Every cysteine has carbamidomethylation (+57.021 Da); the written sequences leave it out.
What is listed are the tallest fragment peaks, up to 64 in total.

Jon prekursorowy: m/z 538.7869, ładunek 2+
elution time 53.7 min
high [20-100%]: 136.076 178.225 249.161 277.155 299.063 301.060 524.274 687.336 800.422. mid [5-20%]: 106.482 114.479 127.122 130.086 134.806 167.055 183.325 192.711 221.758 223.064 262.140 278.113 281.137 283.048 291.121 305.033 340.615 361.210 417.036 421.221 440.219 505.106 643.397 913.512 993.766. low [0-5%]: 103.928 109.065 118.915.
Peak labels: y2 +DK 262.140, y3 +V 361.210, y4 +Y 524.274, y5 +Y 687.336, y6 +I 800.422, y7 +I 913.512, b2 +YI 277.155, y1-NH3 130.086, a2 249.161, IYY internal 440.219, imm. Y 136.076
Leading candidate: YIIYYVDK
Match confidence: almost certain, 99%
Calculated mass: 1075.5590 Da
Mass error: +0.2 ppm
Bond coverage: 6 of 7
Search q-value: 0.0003
From protein: Dynein heavy chain, putative (PBANKA_0214000, A0A509ADV1)
Protein's organism: Plasmodium berghei
Neutral mass: 1075.559 Da

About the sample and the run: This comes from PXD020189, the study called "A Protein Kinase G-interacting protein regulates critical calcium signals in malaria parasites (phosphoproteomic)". organism=Plasmodium berghei ANKA. Sample details: strain: ANKA. Protein cleavage by trypsin. Spectrometer: Orbitrap Fusion Lumos.